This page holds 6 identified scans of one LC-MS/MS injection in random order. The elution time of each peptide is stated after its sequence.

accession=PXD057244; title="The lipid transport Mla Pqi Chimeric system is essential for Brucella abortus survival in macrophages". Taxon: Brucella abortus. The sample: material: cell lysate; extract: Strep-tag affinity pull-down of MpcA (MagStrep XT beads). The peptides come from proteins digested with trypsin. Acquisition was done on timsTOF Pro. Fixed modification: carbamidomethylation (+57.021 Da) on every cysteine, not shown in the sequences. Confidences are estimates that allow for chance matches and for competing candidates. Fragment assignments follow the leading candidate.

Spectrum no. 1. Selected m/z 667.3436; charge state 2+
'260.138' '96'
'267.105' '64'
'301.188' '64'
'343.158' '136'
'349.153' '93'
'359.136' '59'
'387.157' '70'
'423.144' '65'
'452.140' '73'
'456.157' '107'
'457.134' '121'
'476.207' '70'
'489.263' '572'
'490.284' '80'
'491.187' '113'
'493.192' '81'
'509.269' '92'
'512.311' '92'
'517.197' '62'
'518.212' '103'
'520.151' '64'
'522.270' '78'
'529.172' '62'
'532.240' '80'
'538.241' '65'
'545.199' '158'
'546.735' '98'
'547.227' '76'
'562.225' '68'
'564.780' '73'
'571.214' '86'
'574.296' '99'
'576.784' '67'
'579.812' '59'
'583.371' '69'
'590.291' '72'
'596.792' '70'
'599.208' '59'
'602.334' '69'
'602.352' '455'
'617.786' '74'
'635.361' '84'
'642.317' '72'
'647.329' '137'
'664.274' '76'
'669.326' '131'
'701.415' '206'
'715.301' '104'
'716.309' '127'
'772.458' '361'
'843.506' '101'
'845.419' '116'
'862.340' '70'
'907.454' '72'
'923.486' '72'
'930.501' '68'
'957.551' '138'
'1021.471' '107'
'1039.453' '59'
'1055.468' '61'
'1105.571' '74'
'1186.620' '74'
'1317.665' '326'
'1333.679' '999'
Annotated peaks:
- 489.263: y4+
- 602.352: y5+ +L
- 701.415: y6+ +V
- 772.458: y7+ +A
- 843.506: y8+ +A
- 957.551: y9+ +N
- 1186.620: y11+ +DN
- 491.187: b4+
- 562.225: b5+ +A
- 845.419: b8+ +AVL
- 359.136: b3-H2O+
- 545.199: b5-NH3+
- 715.301: b7-NH3+
- 349.153: a3+
- 1333.679: precursor+
Likeliest peptide: FDNNAAVLIDNK [almost certain, 99%]
Eluted at 30.7 min

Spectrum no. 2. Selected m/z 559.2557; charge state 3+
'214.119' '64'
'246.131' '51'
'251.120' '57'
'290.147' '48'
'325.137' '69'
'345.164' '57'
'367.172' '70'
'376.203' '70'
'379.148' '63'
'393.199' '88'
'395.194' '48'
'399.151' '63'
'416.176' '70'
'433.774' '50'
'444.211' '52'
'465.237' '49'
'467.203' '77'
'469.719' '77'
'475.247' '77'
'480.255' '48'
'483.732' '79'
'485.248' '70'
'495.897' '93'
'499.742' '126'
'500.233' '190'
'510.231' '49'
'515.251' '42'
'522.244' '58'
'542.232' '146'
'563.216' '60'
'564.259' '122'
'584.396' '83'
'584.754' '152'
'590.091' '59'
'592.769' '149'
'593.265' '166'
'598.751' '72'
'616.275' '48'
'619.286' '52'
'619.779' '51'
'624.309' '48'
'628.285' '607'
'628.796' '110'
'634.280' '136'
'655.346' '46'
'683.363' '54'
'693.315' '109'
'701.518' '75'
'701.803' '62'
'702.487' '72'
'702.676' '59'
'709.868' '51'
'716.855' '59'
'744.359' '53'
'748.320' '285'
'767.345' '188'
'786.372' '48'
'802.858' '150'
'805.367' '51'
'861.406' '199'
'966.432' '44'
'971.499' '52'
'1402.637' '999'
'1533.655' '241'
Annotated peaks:
- 290.147: y2+ +DR
- 634.280: y5+ +NTE
- 748.320: y6+ +N
- 861.406: y7+ +I
- 499.742: y8++ +H
- 564.259: y9++ +E
- 592.769: y10++ +G
- 628.285: y11++ +A
- 1402.637: y12+ +F
- 1533.655: y13+ +M
- 767.345: y13++
- 802.858: y14++ +A
- 616.275: y5-H2O+
- 619.286: y11-H2O++
- 619.779: y11-NH3++
- 693.315: y12-NH3++
- 246.131: a3+
- 593.265: y10++ M+1
Likeliest peptide: AAMFAGEHINNTEDR [almost certain, 99%]
Eluted at 21.0 min

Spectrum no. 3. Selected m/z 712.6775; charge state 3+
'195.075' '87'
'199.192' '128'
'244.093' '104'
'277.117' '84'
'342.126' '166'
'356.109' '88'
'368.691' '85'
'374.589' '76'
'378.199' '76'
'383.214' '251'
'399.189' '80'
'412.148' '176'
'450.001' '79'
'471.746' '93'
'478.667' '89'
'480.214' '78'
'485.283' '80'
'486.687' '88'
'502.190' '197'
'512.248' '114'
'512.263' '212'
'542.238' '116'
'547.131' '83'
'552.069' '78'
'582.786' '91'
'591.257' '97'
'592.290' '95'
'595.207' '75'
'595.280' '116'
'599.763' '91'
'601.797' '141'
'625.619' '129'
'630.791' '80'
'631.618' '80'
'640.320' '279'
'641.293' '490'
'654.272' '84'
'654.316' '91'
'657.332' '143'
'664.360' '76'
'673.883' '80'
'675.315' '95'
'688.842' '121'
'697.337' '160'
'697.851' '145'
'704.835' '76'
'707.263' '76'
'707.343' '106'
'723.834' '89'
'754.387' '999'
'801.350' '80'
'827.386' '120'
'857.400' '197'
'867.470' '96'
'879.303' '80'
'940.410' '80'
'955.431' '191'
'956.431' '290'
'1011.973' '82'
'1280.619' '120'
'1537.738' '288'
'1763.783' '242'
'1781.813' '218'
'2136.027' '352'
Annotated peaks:
- 383.214: y3+ +HAR
- 512.263: y4+ +E
- 641.293: y5+ +E
- 754.387: y6+ +I
- 867.470: y7+ +I
- 640.320: y11++
- 697.337: y12++ +N
- 1537.738: y14+ +GS
- 955.431: y17++ +EQD
- 1011.973: y18++ +L
- 857.400: b8+
- 368.691: y6-H2O++
- 582.786: y10-H2O++
- 1763.783: y16-NH3+
- 2136.027: precursor+
Likeliest peptide: ILEQDGSNPEDAIIEEHAR [almost certain, 99%]
Eluted at 30.5 min

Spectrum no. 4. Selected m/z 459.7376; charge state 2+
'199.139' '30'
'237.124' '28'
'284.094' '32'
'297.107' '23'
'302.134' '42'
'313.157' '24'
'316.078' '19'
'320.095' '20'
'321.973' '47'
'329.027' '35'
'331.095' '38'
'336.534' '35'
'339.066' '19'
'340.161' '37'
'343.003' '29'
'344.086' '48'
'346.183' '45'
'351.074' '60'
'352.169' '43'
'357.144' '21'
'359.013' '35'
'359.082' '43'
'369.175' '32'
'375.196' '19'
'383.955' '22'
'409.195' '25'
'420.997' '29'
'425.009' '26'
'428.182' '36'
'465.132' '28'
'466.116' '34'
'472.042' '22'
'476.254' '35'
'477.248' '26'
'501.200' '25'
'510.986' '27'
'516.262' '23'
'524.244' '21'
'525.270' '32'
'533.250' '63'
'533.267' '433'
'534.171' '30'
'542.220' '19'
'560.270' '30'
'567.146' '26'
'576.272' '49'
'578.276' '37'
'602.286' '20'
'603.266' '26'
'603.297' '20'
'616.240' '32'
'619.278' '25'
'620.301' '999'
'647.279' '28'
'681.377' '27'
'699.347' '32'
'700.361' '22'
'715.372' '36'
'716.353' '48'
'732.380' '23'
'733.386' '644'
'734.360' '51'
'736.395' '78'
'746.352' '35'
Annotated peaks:
- 375.196: y3+ +EAR
- 476.254: y4+ +T
- 533.267: y5+ +G
- 620.301: y6+ +S
- 733.386: y7+ +I
- 602.286: y6-H2O+
- 603.266: y6-NH3+
- 715.372: y7-H2O+
- 716.353: y7-NH3+
- 369.175: b4-NH3+
- 302.134: int(TEA)
Likeliest peptide: GQISGTEAR [almost certain, 99%]
Eluted at 0.7 min

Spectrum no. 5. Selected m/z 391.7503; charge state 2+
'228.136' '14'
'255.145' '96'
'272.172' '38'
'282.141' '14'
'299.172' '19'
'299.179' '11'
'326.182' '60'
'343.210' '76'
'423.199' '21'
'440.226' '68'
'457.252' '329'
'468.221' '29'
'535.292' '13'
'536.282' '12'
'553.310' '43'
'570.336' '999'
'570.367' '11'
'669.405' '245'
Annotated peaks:
- 272.172: y2+ +PR
- 343.210: y3+ +A
- 457.252: y4+ +N
- 570.336: y5+ +L
- 669.405: y6+ +V
- 255.145: y2-NH3+
- 326.182: y3-NH3+
- 440.226: y4-NH3+
- 553.310: y5-NH3+
- 228.136: int(LN)
- 299.172: int(LNA)
Likeliest peptide: LVLNAPR [almost certain, 99%]
Eluted at 22.1 min

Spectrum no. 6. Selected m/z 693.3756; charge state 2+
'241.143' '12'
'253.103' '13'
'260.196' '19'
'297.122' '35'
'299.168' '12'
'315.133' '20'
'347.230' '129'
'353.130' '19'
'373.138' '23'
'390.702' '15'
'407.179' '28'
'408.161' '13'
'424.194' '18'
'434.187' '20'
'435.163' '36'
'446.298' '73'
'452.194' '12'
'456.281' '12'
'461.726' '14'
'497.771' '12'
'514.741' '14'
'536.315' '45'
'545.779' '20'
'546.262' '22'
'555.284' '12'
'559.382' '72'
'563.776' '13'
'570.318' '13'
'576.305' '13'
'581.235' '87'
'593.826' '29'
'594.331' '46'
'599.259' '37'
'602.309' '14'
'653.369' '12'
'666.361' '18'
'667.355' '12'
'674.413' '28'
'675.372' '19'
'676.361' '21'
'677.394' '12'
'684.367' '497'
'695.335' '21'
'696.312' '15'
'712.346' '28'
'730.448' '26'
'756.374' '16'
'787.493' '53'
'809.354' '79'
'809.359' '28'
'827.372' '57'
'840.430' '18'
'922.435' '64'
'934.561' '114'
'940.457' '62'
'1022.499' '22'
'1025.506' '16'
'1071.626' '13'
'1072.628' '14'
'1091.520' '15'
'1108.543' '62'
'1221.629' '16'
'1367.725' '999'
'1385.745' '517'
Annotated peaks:
- 260.196: y2+ +LK
- 347.230: y3+ +S
- 446.298: y4+ +V
- 559.382: y5+ +L
- 674.413: y6+ +D
- 787.493: y7+ +I
- 934.561: y8+ +F
- 1071.626: y9+ +H
- 536.315: y9++
- 593.826: y10++ +D
- 315.133: b3+ +QAD
- 452.194: b4+ +H
- 599.259: b5+ +F
- 712.346: b6+ +I
- 827.372: b7+ +D
- 940.457: b8+ +L
- 563.776: b10++ +VS
- 297.122: b3-H2O+
- 435.163: b4-NH3+
- 809.359: b7-H2O+
- 922.435: b8-H2O+
- 461.726: b8-H2O++
- 1022.499: b9-NH3+
- 1108.543: b10-H2O+
- 1221.629: b11-H2O+
- 424.194: a4+
- 684.367: precursor-H2O++
- 1385.745: precursor+
- 1072.628: y9+ M+1
Likeliest peptide: QADHFIDLVSLK [almost certain, 99%]
Eluted at 39.1 min